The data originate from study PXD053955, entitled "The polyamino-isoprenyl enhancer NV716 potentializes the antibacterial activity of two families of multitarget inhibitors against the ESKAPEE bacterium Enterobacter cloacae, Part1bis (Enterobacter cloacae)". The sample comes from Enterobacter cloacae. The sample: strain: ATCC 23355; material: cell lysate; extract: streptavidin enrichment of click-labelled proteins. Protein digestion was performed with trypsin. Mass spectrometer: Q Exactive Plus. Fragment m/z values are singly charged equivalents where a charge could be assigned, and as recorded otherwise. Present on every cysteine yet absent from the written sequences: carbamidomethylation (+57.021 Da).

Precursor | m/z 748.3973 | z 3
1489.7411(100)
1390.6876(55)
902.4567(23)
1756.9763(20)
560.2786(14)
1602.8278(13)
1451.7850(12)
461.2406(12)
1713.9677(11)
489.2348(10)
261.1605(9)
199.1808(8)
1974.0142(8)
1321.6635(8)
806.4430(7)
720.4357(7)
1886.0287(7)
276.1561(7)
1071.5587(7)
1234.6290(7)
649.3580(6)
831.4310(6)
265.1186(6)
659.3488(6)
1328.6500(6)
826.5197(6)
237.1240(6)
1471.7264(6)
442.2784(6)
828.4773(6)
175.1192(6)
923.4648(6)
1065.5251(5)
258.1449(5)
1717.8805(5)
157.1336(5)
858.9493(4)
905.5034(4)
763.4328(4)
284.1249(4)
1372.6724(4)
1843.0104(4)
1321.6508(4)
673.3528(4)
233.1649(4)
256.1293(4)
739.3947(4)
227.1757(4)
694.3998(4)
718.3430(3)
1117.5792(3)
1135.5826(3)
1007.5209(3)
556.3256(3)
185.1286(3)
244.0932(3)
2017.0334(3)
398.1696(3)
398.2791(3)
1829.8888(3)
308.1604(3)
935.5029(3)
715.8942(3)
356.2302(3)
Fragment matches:
  175.1192 y1
  442.2784 y4
  556.3256 y5
  828.4773 y8
  1071.5587 y10
  1234.6290 y11
  1321.6508 y12
  1489.7411 y14
  1602.8278 y15
  858.9493 y16(2+)
  923.4648 y17(2+)
  2017.0334 y18
  227.1757 b2
  398.2791 b3
  1471.7264 y14-H2O
  905.5034 b8-NH3
  199.1808 a2
  256.1293 int PAS
Assignment: LLK(carb)ENLPASYNEGSKNPVAR (90%)
Modifications: carbamylation on K3; Molecular formula: C97H159N29O32; Calculated mass: 2242.1706 Da; Backbone bonds with an ion: 12 of 19; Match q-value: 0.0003; Precursor neutral mass: 2242.170 Da; Order not shown by the fragments: P7-A8, N11-E12, G13-K15, P17-A19